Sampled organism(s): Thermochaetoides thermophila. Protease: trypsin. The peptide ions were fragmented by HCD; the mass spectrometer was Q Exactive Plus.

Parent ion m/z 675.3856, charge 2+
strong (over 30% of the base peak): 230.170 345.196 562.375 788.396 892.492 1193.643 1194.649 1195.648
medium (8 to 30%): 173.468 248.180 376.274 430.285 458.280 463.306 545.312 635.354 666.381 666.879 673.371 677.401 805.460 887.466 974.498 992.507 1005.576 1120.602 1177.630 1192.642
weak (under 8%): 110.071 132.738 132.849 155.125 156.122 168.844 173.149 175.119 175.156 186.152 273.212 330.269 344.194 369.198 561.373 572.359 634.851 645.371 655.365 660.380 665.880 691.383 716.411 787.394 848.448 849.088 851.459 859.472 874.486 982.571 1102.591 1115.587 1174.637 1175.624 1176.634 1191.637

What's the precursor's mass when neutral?
Subtract 1.00728 from the m/z and multiply the result by 2: 1348.757 Da.

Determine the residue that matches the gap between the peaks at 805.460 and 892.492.
They sit 87.032 apart, and that matches serine (S) (residue mass 87.032).

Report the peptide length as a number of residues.
Its length is 8 residues.

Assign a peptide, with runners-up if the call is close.
[+229.1629]-DISQDVSK[+229.1629] (99%)

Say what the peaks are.
230.170 cleaved tag | 345.196 b1+ | 376.274 y1+ | 430.285 a2+ | 458.280 b2+ | 463.306 y2+ | 545.312 b3+ | 562.375 y3+ | 645.371 a4+ | 655.365 b4-H2O+ | 660.380 y4-NH3+ | 666.381 p-H2O++ | 666.879 p-NH3++ | 673.371 b4+ | 677.401 y4+ | 788.396 b5+ | 805.460 y5+ | 859.472 a6+ | 874.486 y6-H2O+ | 887.466 b6+ | 892.492 y6+ | 974.498 b7+ | 1005.576 y7+

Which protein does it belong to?
Methyltransferase type 11 domain-containing protein (CTHT_0062290, G0SE37, Chaetomium thermophilum), residues 314 to 321.

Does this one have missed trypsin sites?
No site was missed.

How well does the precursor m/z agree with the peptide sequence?
-2.8 ppm, based on a calculated m/z of 675.3875.

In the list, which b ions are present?
b1, b2, b3, b4, b5, b6 and b7.